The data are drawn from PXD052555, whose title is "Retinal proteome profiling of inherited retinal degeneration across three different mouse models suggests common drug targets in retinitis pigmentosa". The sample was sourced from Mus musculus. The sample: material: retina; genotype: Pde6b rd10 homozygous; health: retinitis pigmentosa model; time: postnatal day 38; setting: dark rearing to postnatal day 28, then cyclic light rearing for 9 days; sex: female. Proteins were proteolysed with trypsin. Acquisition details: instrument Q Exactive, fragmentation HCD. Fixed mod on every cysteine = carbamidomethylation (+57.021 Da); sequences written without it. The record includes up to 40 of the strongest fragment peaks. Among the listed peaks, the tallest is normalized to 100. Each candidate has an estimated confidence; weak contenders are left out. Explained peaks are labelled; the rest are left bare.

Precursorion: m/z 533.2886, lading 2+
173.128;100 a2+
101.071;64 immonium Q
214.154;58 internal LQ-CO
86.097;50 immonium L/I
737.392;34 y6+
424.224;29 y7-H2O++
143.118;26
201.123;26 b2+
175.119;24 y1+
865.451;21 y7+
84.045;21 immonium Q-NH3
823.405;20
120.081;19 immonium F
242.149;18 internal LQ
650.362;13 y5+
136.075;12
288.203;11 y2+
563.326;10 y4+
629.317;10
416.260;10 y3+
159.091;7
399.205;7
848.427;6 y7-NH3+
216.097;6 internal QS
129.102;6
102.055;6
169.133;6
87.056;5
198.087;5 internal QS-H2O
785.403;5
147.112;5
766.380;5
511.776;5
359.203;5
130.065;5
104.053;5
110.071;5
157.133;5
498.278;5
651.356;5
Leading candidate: SLQSSFQLR (0.99)
Mods: none
Molecular formula: C46H76N14O15
Intensity explained: 77%
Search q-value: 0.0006
From protein: Sarcolemmal membrane-associated protein (Slmap, Q3URD3)
Taxon: Mus musculus
Order not fixed by the main ion series: S1-L2